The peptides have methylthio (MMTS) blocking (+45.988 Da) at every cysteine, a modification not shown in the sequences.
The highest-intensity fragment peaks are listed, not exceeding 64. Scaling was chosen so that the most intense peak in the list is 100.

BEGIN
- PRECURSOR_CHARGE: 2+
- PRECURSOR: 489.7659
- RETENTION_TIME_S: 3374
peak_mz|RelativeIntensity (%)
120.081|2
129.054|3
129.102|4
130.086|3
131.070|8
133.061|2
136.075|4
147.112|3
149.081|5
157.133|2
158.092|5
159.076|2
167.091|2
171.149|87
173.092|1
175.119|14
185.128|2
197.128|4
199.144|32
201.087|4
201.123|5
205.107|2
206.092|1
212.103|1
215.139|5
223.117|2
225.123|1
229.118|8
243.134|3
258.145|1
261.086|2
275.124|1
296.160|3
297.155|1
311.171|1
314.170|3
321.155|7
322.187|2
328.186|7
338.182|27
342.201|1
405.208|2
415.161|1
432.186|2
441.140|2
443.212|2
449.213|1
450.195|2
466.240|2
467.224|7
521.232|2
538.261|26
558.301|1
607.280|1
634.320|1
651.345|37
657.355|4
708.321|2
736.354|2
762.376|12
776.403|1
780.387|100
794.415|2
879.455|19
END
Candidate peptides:
  VVELAEYR	secure
PTMs: none | Chemical formula: C44H71N11O14 | Calculated monoisotopic mass: 977.5182 Da | Bond coverage: 7 of 7 | Measured neutral mass: 977.517 Da
Marked peaks: y6 780.387, a2 171.149, y5 651.345, b2 199.144, y2 338.182, y4 538.261, y7 879.455, y1 175.119, y6-H2O 762.376, internal VE 229.118, y2-NH3 321.155, y3 467.224, b3 328.186, internal VE-CO 201.123, y1-NH3 158.092, internal EL-CO 215.139, imm(Y) 136.075, internal AE 201.087, internal ELA 314.170, internal EL 243.134, internal ELA-H2O 296.160, internal LA-CO 157.133, internal LA 185.128, internal ELAE 443.212, y4-NH3 521.232, y3-NH3 450.195, internal EL-H2O 225.123, y5-NH3 634.320, y3-H2O 449.213, internal AE-CO 173.092, internal VEL 342.201

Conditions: Sample: Marchantia polymorpha. Digestion protease: trypsin. Instrument: Orbitrap Exploris 480 (fragmentation by HCD).